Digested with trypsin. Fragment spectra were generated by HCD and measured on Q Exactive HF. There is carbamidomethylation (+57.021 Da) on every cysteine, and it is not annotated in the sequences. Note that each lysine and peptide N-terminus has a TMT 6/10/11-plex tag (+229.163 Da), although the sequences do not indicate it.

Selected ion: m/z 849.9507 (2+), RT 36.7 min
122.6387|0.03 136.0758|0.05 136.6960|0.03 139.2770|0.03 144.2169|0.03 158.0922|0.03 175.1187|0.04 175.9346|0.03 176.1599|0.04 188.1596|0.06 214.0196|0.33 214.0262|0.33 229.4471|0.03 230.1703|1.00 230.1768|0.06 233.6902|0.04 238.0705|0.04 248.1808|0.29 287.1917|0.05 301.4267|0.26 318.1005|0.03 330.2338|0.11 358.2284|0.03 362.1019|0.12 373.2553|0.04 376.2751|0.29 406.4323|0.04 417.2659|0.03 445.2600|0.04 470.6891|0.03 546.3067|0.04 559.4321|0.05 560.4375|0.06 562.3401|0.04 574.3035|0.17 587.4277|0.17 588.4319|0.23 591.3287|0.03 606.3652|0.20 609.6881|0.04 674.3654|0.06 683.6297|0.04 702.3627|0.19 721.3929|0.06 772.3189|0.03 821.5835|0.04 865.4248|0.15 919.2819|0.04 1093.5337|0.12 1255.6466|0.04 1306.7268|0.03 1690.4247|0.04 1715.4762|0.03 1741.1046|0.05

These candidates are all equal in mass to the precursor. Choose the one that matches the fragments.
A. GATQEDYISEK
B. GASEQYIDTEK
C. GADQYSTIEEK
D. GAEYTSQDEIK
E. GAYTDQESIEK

B - GASEQYIDTEK. Ion matches (b and y): 3 for A, 10 for B, 3 for C, 3 for D and 4 for E.

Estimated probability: 99%
Peaks accounted for:
136.0758 → immonium Y
230.1703 → tag ion
287.1917 → b1
330.2338 → a2
358.2284 → b2
376.2751 → y1
417.2659 → a3
445.2600 → b3
546.3067 → a4
574.3035 → b4
606.3652 → y3
674.3654 → a5
702.3627 → b5
721.3929 → y4
865.4248 → b6
1093.5337 → b8